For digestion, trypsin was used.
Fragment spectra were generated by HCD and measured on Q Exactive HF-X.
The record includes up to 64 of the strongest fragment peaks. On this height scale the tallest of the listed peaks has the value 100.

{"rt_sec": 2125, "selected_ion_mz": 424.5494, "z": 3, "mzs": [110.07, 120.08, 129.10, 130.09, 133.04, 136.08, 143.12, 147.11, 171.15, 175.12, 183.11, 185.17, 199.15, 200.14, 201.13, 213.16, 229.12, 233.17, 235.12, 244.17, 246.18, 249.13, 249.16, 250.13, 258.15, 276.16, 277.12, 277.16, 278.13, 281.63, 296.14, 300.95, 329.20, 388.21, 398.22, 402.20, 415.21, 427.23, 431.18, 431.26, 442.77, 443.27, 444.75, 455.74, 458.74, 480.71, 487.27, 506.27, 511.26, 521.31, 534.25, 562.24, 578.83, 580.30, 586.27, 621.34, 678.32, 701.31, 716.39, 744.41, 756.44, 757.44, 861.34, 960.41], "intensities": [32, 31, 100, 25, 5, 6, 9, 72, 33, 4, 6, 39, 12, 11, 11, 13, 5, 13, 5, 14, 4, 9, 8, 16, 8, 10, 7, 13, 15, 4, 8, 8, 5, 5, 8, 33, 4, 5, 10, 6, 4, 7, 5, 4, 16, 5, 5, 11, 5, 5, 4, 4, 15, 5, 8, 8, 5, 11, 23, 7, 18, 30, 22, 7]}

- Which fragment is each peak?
  129.10 y1-H2O, 147.11 y1, 185.17 a2, 110.07 imm. H, 130.09 y1-NH3, 861.34 y8, 213.16 b2, 701.31 y7, 431.18 y8 2+, 398.22 y4, 960.41 y9, 480.71 y9 2+, 133.04 imm. C(cam)

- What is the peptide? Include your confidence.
  LVVVC[+57.0215]DGMGGHK
Assignment confidence: fairly confident